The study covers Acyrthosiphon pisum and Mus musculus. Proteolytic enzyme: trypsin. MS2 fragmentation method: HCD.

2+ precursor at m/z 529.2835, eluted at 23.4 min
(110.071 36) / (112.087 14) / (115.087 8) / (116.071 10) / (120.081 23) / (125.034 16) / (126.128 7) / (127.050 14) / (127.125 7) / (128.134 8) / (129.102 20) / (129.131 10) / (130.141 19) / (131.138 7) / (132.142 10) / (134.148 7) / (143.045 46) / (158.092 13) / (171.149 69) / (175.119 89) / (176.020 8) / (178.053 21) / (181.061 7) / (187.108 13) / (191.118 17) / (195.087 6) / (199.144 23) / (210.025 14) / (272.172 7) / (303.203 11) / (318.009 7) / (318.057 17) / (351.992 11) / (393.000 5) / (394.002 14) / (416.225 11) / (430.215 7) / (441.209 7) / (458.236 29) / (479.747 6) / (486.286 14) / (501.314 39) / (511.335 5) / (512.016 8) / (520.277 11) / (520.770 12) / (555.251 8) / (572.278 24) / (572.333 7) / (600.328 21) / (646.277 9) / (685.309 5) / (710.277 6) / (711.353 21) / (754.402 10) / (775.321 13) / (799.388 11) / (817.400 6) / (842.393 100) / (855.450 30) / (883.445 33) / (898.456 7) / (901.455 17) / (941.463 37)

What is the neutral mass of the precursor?
1056.552 Da, i.e. (m/z − 1.00728) × 2.

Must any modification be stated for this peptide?
No, nothing to report.

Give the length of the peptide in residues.
Residues: 9.

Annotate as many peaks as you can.
175.119 is y1 +R | 458.236 is y4 +PGE | 572.278 is y5 +N | 430.215 is y7²⁺ +MR | 479.747 is y8²⁺ +V | 199.144 is b2 +VV | 486.286 is b4 +MR | 600.328 is b5 +N | 754.402 is b7 +PG | 883.445 is b8 +E | 158.092 is y1-NH3 | 441.209 is y4-NH3 | 555.251 is y5-NH3 | 711.353 is y6-NH3 | 842.393 is y7-NH3 | 941.463 is y8-NH3 | 171.149 is a2 | 572.333 is a5 | 855.450 is a8 | 520.277 is precursor-H2O²⁺ | 520.770 is precursor-NH3²⁺ | 112.087 is imm. R-NH3

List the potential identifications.
- VVMRNPGER (prob. 99%)